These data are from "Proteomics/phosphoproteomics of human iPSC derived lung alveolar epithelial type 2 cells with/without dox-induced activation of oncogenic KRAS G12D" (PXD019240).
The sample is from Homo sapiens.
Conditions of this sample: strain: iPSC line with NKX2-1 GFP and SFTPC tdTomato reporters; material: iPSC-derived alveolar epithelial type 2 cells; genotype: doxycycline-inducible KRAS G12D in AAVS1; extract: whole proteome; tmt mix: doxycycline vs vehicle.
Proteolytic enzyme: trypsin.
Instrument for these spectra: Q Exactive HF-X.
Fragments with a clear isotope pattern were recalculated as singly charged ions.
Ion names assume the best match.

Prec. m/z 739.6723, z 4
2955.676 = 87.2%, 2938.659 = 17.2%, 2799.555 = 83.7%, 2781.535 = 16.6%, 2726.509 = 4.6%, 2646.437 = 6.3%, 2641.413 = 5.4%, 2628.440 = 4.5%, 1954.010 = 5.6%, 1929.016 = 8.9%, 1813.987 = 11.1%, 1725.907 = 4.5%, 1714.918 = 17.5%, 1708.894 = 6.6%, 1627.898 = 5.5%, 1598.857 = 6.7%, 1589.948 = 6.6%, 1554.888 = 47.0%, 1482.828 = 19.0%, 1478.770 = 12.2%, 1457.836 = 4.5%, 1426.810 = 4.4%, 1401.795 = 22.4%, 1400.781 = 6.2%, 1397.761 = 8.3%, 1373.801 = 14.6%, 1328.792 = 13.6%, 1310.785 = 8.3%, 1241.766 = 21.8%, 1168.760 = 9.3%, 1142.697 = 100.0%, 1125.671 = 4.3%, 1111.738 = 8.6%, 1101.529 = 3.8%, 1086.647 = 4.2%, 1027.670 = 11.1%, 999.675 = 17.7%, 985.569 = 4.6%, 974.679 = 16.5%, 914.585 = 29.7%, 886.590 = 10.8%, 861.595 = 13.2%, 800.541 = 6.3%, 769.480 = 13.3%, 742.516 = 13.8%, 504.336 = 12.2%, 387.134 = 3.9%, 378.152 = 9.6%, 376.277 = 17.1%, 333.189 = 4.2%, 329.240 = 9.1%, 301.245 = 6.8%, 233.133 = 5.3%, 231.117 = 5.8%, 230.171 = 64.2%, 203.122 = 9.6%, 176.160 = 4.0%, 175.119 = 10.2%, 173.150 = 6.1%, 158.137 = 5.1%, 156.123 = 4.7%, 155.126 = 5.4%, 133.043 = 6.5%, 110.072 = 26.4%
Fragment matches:
y1 +K[+229.1629]	376.277
y2 +Q	504.336
y3 +K[+229.1629]	861.595
y4 +L	974.679
y5 +H	1111.738
y6 +G	1168.760
y7 +C[+57.0215]	1328.792
y8 +E	1457.836
y9 +P	1554.888
y10 +C[+57.0215]	1714.918
y11 +V	1813.987
y12 +D	1929.016
b1 +[+229.1629]-V	329.240
b3 +K[+229.1629]N	800.541
b4 +N	914.585
b5 +I	1027.670
b6 +D	1142.697
b7 +V	1241.766
b8 +C[+57.0215]	1401.795
b10 +PE	1627.898
b6-NH3	1125.671
a1	301.245
a4	886.590
a5	999.675
a8	1373.801
precursor	2955.676
internal C[+57.0215]PE	387.134
imm(H)	110.072
imm(C(cam))	133.043
tag ion	230.171
Sequences that fit:
1. [+229.1629]-VK[+229.1629]NNIDVC[+57.0215]PEC[+57.0215]GHLK[+229.1629]QK[+229.1629] | 0.99
Chemical formula: C117[13C]16H223N31[15N]4O35S2; Error: -0.2 ppm; Explained intensity: 65%; Bond coverage: 15 of 16; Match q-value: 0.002; Measured neutral mass: 2954.660 Da; Stretches of unproven order: K2-N3